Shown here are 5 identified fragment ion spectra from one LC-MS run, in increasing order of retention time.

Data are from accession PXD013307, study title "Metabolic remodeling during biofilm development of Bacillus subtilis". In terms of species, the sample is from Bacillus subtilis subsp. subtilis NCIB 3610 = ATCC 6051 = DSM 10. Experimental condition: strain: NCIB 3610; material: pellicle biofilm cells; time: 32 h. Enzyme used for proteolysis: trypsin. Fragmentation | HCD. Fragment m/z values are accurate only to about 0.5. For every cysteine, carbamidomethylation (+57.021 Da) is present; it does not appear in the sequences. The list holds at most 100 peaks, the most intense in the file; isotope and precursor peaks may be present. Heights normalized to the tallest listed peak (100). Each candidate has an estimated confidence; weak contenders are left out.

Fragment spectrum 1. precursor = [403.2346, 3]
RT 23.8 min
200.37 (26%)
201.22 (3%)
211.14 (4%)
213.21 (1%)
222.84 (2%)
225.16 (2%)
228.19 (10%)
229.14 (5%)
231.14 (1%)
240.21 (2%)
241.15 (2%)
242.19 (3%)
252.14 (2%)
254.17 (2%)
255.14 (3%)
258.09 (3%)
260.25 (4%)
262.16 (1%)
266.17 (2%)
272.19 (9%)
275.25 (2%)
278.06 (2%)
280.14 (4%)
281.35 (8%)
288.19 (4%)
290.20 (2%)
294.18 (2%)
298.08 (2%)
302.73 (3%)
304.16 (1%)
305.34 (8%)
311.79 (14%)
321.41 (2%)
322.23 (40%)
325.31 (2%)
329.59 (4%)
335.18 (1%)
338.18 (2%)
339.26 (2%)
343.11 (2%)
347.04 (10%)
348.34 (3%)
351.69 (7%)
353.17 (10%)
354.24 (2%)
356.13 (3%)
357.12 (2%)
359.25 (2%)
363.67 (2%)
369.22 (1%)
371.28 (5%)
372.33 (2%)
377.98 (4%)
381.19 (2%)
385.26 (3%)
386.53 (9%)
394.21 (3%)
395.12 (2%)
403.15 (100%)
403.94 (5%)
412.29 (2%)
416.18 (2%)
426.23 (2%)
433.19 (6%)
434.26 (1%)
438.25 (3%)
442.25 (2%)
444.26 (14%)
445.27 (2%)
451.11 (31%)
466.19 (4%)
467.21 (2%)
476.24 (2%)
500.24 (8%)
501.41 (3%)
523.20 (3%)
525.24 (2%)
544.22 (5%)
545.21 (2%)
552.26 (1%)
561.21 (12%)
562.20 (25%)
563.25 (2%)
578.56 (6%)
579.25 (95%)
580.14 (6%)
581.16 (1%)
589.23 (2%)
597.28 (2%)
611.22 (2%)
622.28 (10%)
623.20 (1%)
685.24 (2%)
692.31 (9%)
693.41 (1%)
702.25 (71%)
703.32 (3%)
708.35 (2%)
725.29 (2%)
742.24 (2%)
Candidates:
  RPVIGGQEVPR, 90%
Modified residues: none; Precursor neutral mass: 1206.682 Da
Explained peaks:
- b_3, 353.17
- y_2, 272.19
- y_4, 500.24
- y_3, 371.28
- b_4, 466.19
- y_4+i, 501.41
- b_5, 523.20
- b_3+i, 354.24
- y_3+i, 372.33
- b_4+i, 467.21

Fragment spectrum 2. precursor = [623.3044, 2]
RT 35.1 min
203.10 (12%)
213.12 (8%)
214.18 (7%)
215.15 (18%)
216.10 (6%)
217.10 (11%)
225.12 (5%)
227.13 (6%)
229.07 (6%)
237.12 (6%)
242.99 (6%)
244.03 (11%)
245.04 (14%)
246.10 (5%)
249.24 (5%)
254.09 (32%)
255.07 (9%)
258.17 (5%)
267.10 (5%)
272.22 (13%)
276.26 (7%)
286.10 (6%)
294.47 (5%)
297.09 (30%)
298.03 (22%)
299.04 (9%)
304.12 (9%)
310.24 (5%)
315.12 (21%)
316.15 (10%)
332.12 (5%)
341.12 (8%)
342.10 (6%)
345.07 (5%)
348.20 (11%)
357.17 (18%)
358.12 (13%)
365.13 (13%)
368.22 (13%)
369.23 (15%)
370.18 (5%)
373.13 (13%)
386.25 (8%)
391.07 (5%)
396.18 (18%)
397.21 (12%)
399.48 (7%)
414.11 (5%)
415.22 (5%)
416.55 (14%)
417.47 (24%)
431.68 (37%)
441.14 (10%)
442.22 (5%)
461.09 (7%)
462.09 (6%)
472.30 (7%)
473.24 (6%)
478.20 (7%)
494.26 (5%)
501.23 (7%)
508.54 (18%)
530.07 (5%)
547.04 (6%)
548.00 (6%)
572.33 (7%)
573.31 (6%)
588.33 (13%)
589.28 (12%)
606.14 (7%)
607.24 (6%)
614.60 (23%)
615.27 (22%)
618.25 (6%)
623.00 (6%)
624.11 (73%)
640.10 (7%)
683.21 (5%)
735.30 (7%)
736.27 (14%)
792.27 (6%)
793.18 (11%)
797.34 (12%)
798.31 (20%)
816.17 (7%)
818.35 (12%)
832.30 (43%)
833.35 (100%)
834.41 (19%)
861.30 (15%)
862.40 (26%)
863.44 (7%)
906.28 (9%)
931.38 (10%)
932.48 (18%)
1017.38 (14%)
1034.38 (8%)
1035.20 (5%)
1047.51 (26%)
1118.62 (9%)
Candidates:
  QADVPFFHER, 99%
Modified residues: none; Precursor neutral mass: 1244.594 Da
Explained peaks:
- y_6, 832.30
- b_3-H2O, 297.09
- precursor-H2O^2, 614.60
- b_3, 315.12
- b_4-H2O, 396.18
- y_4, 588.33
- y_5^2, 368.22
- y_3, 441.14
- y_7, 931.38
- y_2, 304.12
- a_4, 386.25
- y_5, 735.30
- y_2-H2O, 286.10
- b_4, 414.11
- b_5-NH3, 494.26

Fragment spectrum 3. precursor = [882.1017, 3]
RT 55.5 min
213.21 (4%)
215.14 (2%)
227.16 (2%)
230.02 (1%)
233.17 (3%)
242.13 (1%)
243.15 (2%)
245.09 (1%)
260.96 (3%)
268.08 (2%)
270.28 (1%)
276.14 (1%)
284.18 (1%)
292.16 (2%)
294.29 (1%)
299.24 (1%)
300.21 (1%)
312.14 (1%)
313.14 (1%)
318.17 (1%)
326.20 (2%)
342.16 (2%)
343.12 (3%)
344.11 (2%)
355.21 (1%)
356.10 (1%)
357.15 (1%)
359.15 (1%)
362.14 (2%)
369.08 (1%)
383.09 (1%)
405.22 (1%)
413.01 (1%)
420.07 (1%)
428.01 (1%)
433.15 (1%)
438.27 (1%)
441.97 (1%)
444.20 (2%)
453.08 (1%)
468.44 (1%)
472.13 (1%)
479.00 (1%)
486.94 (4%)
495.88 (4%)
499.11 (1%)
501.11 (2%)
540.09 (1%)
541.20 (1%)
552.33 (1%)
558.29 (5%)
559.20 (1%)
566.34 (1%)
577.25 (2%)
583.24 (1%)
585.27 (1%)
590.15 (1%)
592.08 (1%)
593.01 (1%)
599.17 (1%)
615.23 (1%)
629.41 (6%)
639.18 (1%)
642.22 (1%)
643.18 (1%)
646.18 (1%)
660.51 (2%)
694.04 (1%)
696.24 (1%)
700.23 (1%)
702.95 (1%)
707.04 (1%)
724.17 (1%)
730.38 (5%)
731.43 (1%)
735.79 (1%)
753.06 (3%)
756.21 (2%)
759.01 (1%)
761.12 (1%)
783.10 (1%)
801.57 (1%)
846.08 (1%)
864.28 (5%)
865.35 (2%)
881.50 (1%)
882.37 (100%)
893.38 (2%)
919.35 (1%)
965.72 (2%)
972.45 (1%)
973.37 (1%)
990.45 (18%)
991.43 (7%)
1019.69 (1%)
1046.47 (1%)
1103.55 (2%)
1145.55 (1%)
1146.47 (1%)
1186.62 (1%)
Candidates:
  IVMGQNLYGYDWTLPYTAGGTPAR, 99%
Modified residues: none; Precursor neutral mass: 2643.283 Da
Explained peaks:
- y_10, 990.45
- y_10+i, 991.43
- y_7, 629.41
- y_8, 730.38
- y_6, 558.29
- b_2, 213.21
- y_10^2, 495.88
- y_3, 343.12
- y_11, 1103.55
- y_4, 444.20
- y_5, 501.11
- y_9, 893.38
- y_10-H2O, 972.45
- b_8, 919.35
- y_6+i, 559.20
- y_6-NH3, 541.20
- y_8+i, 731.43

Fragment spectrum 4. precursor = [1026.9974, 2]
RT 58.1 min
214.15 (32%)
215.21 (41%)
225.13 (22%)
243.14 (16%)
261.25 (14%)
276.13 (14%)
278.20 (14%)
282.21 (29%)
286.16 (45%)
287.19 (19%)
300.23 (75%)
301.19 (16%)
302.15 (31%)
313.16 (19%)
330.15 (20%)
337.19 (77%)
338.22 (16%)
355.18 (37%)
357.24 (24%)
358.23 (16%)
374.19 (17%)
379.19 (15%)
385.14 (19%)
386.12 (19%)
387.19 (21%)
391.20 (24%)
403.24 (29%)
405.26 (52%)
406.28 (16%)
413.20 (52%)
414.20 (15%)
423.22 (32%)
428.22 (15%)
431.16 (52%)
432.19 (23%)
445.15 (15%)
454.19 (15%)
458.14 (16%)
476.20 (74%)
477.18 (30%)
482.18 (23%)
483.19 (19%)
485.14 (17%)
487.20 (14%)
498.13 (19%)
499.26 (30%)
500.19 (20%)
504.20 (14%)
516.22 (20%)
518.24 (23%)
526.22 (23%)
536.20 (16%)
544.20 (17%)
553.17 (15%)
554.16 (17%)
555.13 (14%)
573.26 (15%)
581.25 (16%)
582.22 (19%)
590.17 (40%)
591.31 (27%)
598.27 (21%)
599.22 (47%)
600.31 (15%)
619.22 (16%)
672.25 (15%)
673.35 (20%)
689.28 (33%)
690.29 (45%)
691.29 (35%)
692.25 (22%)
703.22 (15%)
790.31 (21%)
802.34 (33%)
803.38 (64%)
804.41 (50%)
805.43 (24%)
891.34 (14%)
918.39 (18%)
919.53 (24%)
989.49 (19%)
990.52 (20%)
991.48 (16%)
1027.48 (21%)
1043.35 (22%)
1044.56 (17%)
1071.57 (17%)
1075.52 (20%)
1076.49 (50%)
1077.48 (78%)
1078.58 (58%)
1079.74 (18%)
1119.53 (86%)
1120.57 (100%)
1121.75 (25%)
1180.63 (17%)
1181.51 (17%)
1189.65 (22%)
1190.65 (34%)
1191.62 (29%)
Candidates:
  EIGMIFQDPMTSLNPTMK, 99%
Modified residues: none; Precursor neutral mass: 2051.980 Da
Explained peaks:
- y_10, 1119.53
- b_3, 300.23
- y_4, 476.20
- b_4, 431.16
- b_4-H2O, 413.20
- a_2, 215.21
- y_5, 590.17
- b_7-NH3, 802.34
- y_4+i, 477.18
- a_4, 403.24
- b_5-H2O, 526.22
- b_2-H2O, 225.13
- y_7, 790.31
- a_5, 516.22
- b_6-H2O, 673.35
- b_5, 544.20
- b_2, 243.14
- y_6, 703.22
- b_4-H2O+i, 414.20
- y_3, 379.19
- y_5-NH3, 573.26
- y_2, 278.20
- y_8, 891.34

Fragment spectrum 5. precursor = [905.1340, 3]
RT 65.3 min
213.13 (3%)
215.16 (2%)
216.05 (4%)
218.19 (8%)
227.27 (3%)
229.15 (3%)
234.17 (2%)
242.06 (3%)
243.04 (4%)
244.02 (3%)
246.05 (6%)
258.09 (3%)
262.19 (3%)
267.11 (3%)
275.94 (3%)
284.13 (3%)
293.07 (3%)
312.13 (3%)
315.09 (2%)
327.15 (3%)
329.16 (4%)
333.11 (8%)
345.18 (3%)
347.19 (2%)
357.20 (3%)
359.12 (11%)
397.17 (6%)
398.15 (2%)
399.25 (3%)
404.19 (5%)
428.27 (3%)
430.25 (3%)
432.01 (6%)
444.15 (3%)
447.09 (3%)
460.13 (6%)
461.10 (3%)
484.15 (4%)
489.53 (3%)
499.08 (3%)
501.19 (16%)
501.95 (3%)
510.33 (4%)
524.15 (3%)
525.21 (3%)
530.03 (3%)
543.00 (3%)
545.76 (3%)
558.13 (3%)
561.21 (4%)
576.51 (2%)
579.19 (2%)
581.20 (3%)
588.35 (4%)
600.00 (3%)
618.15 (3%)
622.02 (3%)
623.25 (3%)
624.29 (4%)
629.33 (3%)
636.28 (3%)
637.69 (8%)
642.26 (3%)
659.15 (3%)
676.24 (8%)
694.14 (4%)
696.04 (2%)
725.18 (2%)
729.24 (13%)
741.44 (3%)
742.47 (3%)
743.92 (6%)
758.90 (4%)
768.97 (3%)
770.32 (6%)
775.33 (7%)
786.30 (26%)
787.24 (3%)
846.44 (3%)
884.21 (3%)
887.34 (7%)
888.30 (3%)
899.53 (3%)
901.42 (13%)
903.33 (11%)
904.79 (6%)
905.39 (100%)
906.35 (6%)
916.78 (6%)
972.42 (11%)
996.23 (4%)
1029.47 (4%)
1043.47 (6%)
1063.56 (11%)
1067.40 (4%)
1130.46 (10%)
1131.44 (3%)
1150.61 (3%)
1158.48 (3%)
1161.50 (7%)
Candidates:
  TNQTLVENSLNTQLSNWFLLYSK, 90%
Modified residues: none; Precursor neutral mass: 2712.380 Da
Explained peaks:
- b_7, 786.30
- b_17^2, 972.42
- y_3, 397.17
- y_6, 770.32
- y_4, 510.33
- b_2, 216.05
- b_5, 558.13
- b_7+i, 787.24
- y_2, 234.17